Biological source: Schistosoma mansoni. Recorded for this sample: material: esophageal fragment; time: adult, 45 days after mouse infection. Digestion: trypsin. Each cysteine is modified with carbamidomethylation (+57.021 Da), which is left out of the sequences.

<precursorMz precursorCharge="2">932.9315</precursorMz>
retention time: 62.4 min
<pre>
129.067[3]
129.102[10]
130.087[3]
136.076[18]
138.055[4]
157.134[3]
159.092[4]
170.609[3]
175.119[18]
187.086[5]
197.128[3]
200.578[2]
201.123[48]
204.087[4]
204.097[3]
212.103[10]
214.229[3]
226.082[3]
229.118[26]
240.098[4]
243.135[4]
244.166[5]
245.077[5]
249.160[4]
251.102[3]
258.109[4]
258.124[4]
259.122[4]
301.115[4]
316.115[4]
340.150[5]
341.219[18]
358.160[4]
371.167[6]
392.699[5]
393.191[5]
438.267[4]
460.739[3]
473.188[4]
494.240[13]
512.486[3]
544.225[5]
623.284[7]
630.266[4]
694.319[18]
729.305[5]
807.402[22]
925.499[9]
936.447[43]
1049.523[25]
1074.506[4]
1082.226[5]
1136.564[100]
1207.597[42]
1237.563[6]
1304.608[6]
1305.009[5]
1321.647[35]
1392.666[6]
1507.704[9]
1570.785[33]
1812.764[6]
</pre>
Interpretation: DLEN(+0.98)ANASLELAETSMR (confident, 99%)
Mods: deamidation on N4 | Mass error: -1.9 ppm | Share of listed intensity explained: 67% | Bonds covered: 14 of 16 | Stretches of unproven order: D1-L2, S15-M16
Interpreted peaks: y1 (175.12), y3 (393.19), y4 (494.24), y5 (623.28), y6 (694.32), y7 (807.40), y8 (936.45), y9 (1049.52), y10 (1136.56), y11 (1207.60), y12 (1321.65), y14 (1507.70), b2 (229.12), b3 (358.16), b4 (473.19), b5 (544.23), b7 (729.31), y12-NH3 (1304.61), b3-H2O (340.15), a2 (201.12), internal LE (243.14), internal EN(+0.98) (245.08), internal N(+0.98)AN (301.12), internal EN(+0.98)A (316.12)